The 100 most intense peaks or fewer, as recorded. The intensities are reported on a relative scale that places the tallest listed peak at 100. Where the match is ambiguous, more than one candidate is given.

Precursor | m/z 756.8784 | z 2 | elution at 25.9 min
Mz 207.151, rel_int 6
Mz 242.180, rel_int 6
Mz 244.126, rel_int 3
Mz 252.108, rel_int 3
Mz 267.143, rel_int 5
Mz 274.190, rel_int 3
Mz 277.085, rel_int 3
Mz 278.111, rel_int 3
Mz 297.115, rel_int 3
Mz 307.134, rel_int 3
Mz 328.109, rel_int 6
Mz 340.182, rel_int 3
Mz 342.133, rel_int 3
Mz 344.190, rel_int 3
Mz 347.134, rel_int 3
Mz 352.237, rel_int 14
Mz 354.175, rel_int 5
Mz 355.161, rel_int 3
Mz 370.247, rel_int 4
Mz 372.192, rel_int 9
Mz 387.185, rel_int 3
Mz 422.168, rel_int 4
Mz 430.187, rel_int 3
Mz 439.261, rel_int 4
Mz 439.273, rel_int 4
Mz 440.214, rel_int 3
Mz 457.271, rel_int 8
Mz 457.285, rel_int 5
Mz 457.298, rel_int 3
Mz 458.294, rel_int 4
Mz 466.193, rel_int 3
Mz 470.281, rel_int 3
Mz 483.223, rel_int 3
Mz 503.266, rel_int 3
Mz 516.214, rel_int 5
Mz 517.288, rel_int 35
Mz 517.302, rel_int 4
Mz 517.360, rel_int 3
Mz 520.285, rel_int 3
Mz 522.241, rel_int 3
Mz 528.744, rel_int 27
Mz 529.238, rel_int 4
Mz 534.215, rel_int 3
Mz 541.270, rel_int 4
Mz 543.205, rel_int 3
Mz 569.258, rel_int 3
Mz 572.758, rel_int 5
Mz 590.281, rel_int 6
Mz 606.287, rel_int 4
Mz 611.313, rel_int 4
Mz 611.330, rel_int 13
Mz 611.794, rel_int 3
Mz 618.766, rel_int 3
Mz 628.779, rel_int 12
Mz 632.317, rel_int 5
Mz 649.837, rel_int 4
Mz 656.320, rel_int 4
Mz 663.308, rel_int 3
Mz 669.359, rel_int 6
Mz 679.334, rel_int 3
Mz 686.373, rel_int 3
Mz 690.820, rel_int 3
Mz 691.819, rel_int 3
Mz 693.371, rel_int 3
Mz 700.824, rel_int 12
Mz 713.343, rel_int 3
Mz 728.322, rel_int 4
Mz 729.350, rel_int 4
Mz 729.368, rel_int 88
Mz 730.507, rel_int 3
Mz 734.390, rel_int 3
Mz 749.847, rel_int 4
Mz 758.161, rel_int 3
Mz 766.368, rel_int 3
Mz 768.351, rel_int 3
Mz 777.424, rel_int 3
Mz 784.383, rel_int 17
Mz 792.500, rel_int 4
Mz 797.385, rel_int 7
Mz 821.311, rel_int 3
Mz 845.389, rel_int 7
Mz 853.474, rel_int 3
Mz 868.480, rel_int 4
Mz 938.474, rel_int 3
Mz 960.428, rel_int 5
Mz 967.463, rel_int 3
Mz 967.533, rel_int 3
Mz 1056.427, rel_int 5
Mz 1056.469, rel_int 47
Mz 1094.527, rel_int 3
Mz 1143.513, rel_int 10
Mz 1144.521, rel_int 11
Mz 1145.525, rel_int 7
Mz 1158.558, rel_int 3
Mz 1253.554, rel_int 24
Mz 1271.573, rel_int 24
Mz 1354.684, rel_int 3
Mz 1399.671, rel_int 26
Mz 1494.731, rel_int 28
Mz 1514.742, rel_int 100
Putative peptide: LKQSPDDPDGWVR
Confidence: 0.99
Close rivals: none found
Mods: none | Formula: C66H101N19O22 | Error: +3.6 ppm | Bonds covered: 9 of 12 | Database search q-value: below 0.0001 | Protein's organism: Caulobacter vibrioides | Neutral mass: 1511.742 Da
Interpreted peaks: 729.368 is y6 | 1056.469 is y9 | 517.288 is y4 | 528.744 is y9 2+ | 1399.671 is y12 | 1253.554 is y11-H2O | 1271.573 is y11 | 784.383 is b7 | 352.237 is b3-H2O | 1144.521 is y10 isotope | 1143.513 is y10 | 457.271 is b4 | 1145.525 is y10 2nd isotope | 669.359 is b6 | 632.317 is y5 | 370.247 is b3 | 439.261 is b4-H2O | 691.819 is y12-NH3 2+ | 766.368 is b7-H2O | 274.190 is y2

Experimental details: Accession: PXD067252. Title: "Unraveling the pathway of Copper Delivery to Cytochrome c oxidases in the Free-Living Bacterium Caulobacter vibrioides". Sample source (organism): Caulobacter vibrioides NA1000. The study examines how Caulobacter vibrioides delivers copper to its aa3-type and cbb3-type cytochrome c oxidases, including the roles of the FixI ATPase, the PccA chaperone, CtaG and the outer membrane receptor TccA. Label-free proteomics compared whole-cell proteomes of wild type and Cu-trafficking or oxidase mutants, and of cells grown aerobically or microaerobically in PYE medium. The sample: strain: NA1000; material: whole cells. Protease: trypsin. Tandem mass spectra were obtained on timsTOF Pro.